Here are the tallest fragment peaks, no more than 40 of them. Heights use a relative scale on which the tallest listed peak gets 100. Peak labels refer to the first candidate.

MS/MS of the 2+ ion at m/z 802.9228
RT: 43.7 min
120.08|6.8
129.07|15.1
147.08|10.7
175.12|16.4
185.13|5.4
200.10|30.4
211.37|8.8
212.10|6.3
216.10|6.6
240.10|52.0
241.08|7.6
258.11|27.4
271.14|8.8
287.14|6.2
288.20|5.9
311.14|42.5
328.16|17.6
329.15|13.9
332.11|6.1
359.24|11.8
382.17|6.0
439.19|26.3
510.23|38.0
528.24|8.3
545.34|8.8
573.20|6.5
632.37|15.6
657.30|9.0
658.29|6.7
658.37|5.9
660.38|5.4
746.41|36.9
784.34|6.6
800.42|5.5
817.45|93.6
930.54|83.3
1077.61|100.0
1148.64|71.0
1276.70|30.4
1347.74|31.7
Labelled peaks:
175.12	y1 +R
288.20	y2 +L
359.24	y3 +A
545.34	y5 +SV
632.37	y6 +S
746.41	y7 +N
817.45	y8 +A
930.54	y9 +L
1077.61	y10 +F
1148.64	y11 +A
1276.70	y12 +Q
1347.74	y13 +A
258.11	b2 +EQ
329.15	b3 +A
528.24	b5 +QA
800.42	y8-NH3
240.10	b2-H2O
241.08	b2-NH3
311.14	b3-H2O
439.19	b4-H2O
510.23	b5-H2O
657.30	b6-H2O
658.29	b6-NH3
185.13	internal LA
200.10	internal QA
271.14	internal AQA
328.16	internal QAQ
120.08	F immonium
What it could be: {"EQAQAFLANSSVALR": "very high"}
Modifications: none | Chemical formula: C69H113N21O23 | Monoisotopic mass: 1603.8318 Da | Precursor error: -0.5 ppm | Share of listed intensity explained: 90% | Bond coverage: 12 of 14 | Source protein: Ssl1533 protein (ssl1533, P74778) | Position in protein: 31-45 | Observed mass: 1603.831 Da

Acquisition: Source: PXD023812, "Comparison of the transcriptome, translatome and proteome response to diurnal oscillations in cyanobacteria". The sample originates from Synechocystis sp. PCC 6803 substr. GT-I. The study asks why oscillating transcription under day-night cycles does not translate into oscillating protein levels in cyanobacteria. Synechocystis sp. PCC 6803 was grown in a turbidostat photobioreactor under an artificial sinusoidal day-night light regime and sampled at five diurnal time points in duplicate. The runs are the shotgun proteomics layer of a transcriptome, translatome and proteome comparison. Sample details: strain: PCC 6803 substrain GT-I; material: cells; medium: BG-11; setting: turbidostat photobioreactor, artificial day-night light regime, 7% CO2. Digestion was done with trypsin. MS instrument: Q Exactive HF | fragmentation: HCD.